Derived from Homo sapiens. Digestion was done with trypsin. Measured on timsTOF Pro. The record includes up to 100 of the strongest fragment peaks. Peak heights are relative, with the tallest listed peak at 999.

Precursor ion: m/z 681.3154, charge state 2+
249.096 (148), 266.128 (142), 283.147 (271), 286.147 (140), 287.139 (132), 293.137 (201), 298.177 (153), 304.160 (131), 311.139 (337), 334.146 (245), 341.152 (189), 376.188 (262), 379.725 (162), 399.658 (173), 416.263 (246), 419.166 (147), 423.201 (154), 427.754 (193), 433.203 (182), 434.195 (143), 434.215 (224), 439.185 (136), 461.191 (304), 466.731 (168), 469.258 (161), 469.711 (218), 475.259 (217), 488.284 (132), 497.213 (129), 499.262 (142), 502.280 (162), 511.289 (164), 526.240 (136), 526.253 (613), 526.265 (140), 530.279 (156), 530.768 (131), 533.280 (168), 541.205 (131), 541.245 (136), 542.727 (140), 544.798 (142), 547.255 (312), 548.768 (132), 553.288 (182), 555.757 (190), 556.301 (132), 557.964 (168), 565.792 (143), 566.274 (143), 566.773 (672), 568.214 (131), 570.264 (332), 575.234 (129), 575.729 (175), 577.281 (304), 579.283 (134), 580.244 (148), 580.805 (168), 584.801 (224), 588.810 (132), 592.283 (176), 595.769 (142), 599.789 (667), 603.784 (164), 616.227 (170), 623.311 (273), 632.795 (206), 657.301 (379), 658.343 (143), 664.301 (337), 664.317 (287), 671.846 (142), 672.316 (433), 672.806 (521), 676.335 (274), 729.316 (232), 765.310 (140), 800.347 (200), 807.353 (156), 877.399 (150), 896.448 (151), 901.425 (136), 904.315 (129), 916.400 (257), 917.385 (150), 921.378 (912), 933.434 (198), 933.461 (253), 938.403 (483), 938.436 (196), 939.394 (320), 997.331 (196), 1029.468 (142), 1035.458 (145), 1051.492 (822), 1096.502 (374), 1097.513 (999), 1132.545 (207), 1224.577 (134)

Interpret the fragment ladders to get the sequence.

Neutral precursor mass: 1360.616 Da, from m/z 681.3154 at charge 2+.

y series | from C-terminus | start H2O + H+ (19.018):
y2 304.160: +285.142 = possibly E + R, or V + W (order not shown)
y3 433.203: +129.043 = E
y4 570.264: +137.061 = H
y5 657.301: +87.037 = S
y? 938.403: +281.102 = a gap that this step does not resolve
y? 1051.492: +113.089 = L/I
Subtracting the last y ion from MH+: 310.13 = possibly F + Y (order not shown)

From the N-terminus, the b series, with one proton (1.007) as its origin:
b2 311.139: +310.132 = possibly F + Y (order not shown)
b? 577.281: +266.142 = a gap that this step does not resolve

Across the two ladders, b 577.281 to the complement of y 938.403: 153.05 = H(+15.99)
Across the two ladders, b 577.281 to the complement of y 657.301: 128.05 = Q

The steps fix [310.132]LH(ox)QSHE[285.142], where a mass stands for residues that they leave open. L is written for L/I.

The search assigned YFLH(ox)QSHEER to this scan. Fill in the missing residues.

YF accounts for the 310.132 gap (calc. 310.132).
ER accounts for the 285.142 gap (calc. 285.144).
Its calculated mass is 1360.616 Da, and the precursor gives 1360.616.

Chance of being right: 90%
Annotated peaks:
ion	m/z
a(2)	283.147
y(2)-H2O	286.147
y(2)-NH3	287.139
y(2)	304.160
b(2)	311.139
y(3)	433.203
y(7)-NH3++	461.191
y(7)++	469.711
y(8)++	526.253
y(4)	570.264
b(4)	577.281
y(9)++	599.789
y(5)	657.301
precursor-H2O++	672.316
precursor-NH3++	672.806
y(7)-NH3	921.378
y(7)	938.403
y(8)	1051.492